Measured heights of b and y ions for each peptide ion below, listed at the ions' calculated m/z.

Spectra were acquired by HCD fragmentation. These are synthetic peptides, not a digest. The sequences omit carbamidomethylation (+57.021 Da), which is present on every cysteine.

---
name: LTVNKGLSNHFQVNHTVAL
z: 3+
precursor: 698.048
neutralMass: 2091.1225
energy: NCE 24
m_z: [132.102, 203.139, 215.139, 302.207, 428.250, 532.796, 583.309, 606.330, 640.331, 654.357, 670.359, 683.847, 753.425, 768.900, 776.915, 845.445, 881.484, 889.968, 895.968, 927.526, 939.503, 945.503, 981.021, 1028.552]
intensity: [10, 18, 14, 5, 4, 17, 26, 13, 5, 100, 14, 4, 5, 15, 11, 15, 7, 7, 12, 6, 11, 11, 7, 5]
annotation: ["y1", "y2", "b2", "y3", "b4", "b10 2+", "y10 2+", "b11 2+", "y11 2+", "y6", "b12 2+", "y12 2+", "y7", "y14 2+", "b14 2+", "b15 2+", "y8", "y16 2+", "b16 2+", "b9", "y17 2+", "b17 2+", "b18 2+", "y9"]

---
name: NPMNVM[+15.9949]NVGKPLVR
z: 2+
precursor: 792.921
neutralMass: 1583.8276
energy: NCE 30
m_z: [175.119, 212.103, 343.143, 457.186, 484.324, 556.255, 612.419, 621.853, 669.441, 735.900, 882.552, 916.402, 1029.587, 1128.656, 1242.699]
intensity: [100, 13, 21, 27, 88, 16, 13, 24, 54, 71, 32, 12, 33, 19, 28]
annotation: ["y1", "b2", "b3", "b4", "y4", "b5", "y5", "y11 2+", "y6", "y13 2+", "y8", "b8", "y9", "y10", "y11"]

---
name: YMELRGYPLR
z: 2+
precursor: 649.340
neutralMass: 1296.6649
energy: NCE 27
m_z: [175.119, 295.111, 385.256, 424.154, 437.767, 457.215, 605.341, 693.339, 913.424, 1123.560]
intensity: [100, 15, 20, 14, 99, 6, 32, 14, 32, 56]
annotation: ["y1", "b2", "y3", "b3", "y7 2+", "b7 2+", "y5", "b5", "b7", "b9"]

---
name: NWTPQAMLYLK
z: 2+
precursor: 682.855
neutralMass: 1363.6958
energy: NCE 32
m_z: [147.113, 260.197, 301.130, 402.177, 423.260, 482.270, 532.794, 536.344, 627.289, 667.385, 738.422, 866.480, 963.533, 1064.581]
intensity: [11, 7, 60, 19, 10, 34, 3, 9, 1, 7, 14, 9, 100, 37]
annotation: ["y1", "y2", "b2", "b3", "y3", "y8 2+", "y9 2+", "y4", "b5", "y5", "y6", "y7", "y8", "y9"]

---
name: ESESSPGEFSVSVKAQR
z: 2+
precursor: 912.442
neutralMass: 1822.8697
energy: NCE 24
m_z: [175.119, 217.082, 346.124, 374.215, 502.310, 601.378, 652.852, 688.410, 696.367, 739.884, 787.478, 803.305, 804.405, 847.921, 874.510, 950.374, 1021.579, 1207.643, 1304.696, 1391.728]
intensity: [10, 8, 9, 14, 21, 9, 100, 22, 30, 31, 9, 8, 22, 23, 22, 6, 28, 10, 96, 13]
annotation: ["y1", "b2", "b3", "y3", "y4", "y5", "y12 2+", "y6", "y13 2+", "y14 2+", "y7", "b8", "y15 2+", "y16 2+", "y8", "b9", "y9", "y11", "y12", "y13"]